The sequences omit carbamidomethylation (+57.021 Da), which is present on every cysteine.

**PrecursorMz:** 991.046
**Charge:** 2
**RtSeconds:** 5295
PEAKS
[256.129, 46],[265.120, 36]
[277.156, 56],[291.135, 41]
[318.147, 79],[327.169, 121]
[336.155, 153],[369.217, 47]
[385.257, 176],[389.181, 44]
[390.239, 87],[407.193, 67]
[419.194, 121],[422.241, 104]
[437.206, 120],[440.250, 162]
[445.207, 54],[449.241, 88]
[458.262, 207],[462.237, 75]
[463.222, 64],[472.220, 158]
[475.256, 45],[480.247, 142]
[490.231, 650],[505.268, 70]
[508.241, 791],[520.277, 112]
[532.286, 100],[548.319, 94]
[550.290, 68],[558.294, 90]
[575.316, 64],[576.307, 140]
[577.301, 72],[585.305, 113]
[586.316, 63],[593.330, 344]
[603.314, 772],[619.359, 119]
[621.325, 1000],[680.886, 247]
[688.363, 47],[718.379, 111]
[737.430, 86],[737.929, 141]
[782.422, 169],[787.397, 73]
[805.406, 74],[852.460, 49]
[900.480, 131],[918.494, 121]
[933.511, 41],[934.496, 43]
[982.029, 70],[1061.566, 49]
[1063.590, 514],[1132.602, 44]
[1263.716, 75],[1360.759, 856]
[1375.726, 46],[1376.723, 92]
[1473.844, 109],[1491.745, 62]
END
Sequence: TAYTALPSLPALYAYPLR [confident]
Modifications: none | Calculated monoisotopic mass: 1980.0720 Da | Bonds covered: 11 of 17 | Order not shown by the fragments: T1-Y3, P10-L12, P16-R18
What each peak is:
621.33 → b6
1360.76 → y12
508.24 → b5
603.31 → b6-H2O
490.23 → b5-H2O
1063.59 → y9
593.33 → a6
680.89 → y12^2
385.26 → y3
782.42 → y6
336.16 → b3
480.25 → a5
737.93 → y13^2 M+1
900.48 → b9-H2O
918.49 → b9
419.19 → b4-H2O
437.21 → b4
619.36 → y5
718.38 → b7
1473.84 → y13
548.32 → y4
449.24 → int(YTAL)
737.43 → y13^2
318.15 → b3-H2O
1263.72 → y11
805.41 → b8
787.40 → b8-H2O
982.03 → precursor-H2O^2
407.19 → int(AYTA)
277.16 → int(LY)
369.22 → int(ALPS)
265.12 → int(YT)

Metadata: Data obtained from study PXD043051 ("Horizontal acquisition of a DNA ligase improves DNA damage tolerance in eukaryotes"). Derived from Adineta vaga. Sample details: material: whole animal soluble protein extract. Digestion protease: trypsin. Source instrument: timsTOF Pro.